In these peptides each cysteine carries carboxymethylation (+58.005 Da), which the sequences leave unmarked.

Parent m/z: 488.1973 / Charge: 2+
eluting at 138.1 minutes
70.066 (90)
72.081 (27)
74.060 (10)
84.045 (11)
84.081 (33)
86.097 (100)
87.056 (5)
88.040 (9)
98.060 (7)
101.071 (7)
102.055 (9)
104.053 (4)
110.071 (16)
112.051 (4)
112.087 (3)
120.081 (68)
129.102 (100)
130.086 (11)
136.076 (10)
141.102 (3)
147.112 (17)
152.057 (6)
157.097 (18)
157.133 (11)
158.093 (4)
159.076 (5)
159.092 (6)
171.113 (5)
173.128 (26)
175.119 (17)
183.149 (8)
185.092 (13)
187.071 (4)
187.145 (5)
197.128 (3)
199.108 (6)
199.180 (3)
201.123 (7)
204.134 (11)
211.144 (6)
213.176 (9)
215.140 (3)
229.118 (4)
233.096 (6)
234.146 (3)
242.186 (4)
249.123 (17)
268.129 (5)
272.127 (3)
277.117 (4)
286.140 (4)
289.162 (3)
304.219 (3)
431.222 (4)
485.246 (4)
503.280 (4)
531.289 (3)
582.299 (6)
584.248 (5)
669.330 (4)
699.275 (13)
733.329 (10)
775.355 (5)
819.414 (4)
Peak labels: [(175.119, "y(1)"), (584.248, "y(4)"), (699.275, "y(5)"), (277.117, "b(2)"), (158.093, "y(1)-17"), (249.123, "a(2)"), (74.060, "immonium T"), (84.045, "immonium E-18"), (88.040, "immonium D"), (102.055, "immonium E"), (112.087, "immonium R-17"), (120.081, "immonium F")]
Sequence: FEDCTFR
Posterior probability: 0.80
Observed mass: 974.380 Da

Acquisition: The study's record names Callithrix jacchus and Mus musculus. The protease here was trypsin. The fragmentation method was HCD, and the measurements were made on Q Exactive HF-X.